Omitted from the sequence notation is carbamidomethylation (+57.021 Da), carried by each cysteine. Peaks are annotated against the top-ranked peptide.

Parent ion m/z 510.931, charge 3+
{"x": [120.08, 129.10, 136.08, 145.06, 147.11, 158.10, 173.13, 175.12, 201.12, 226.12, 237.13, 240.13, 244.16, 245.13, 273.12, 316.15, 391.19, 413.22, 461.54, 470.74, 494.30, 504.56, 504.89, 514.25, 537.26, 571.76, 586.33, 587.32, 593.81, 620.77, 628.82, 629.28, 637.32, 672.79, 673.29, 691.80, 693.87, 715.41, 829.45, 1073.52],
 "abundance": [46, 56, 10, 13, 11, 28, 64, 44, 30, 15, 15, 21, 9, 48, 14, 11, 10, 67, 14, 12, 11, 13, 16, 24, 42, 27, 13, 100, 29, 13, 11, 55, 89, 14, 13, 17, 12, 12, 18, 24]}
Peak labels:
175.12	y(1) +R
391.19	y(3) +TN[Deamidated]
587.32	y(5) +PV
715.41	y(6) +K
829.45	y(7) +N
1073.52	y(9) +DE
537.26	y(9)++
593.81	y(10)++ +I
637.32	y(11)++ +S
693.87	y(12)++ +I
145.06	b(2) +GS
470.74	y(8)-H2O++
240.13	b(3)-H2O
173.13	int SI-CO
201.12	int SI
316.15	int SID
Hits:
1) GSISIDENKPVTN[Deamidated]R, probability 98%
Modifications: deamidation on N13
Molecular formula: C63H107N19O25
Calculated monoisotopic mass: 1529.7686 Da
Intensity explained: 49%
Bonds covered: 9 of 13
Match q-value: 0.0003
Protein: Integrin beta (LOC127368572, A0A8P4KA38)
Position in protein: 89-102
Measured neutral mass: 1529.771 Da
Residues the ladder does not order: G1-S2, D6-E7, P10-V11, T12-N13

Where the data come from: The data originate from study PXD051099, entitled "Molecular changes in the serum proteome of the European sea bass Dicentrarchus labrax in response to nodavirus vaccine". Species of origin: Dicentrarchus labrax. Conditions of this sample: material: blood serum. Digestion protease: trypsin. Instrument used: Orbitrap Exploris 480.